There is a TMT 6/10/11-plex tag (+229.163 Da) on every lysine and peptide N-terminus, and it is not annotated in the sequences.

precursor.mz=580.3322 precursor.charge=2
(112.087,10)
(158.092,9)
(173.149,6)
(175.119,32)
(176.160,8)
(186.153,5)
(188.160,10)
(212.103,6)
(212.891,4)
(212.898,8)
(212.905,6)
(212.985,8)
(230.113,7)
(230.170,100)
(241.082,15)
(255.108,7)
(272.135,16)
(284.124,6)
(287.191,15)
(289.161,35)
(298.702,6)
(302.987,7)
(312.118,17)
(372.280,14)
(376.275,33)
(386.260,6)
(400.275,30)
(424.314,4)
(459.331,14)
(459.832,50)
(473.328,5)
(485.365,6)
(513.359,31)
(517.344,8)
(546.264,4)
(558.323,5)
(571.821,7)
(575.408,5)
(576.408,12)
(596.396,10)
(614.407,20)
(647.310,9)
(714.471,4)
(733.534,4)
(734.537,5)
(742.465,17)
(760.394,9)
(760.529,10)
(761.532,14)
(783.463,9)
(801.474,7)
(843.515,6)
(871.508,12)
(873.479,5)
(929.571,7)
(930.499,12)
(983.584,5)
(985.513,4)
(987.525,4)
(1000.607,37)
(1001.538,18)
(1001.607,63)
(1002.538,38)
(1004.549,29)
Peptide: GLLTQENR (99%)
Mods: only the fixed ones | Molecular formula: C46[13C]4H87N14[15N]O16 | Monoisotopic mass: 1158.6560 Da | Share of listed intensity explained: 43% | Bond coverage: 7 of 7 | From protein: Glycogen debranching enzyme (AGL, A8BQB4) | Neutral mass: 1158.650 Da | Order taken from the database: none
Labelled peaks:
cleaved tag	230.170
y2	289.161
y1	175.119
b3	513.359
b2	400.275
b4	614.407
b5	742.465
y2-NH3	272.135
b1	287.191
a2	372.280
b6	871.508
imm R-NH3	112.087
b4-H2O	596.396
y5	647.310
y1-NH3	158.092
y6	760.394
p-NH3(2+)	571.821
a3	485.365
a6	843.515
y7	873.479
a5	714.471
y4	546.264

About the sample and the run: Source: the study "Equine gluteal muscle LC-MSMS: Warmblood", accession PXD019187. The origin of the sample is Equus caballus. The digesting enzyme was trypsin. Data acquired on Q Exactive HF.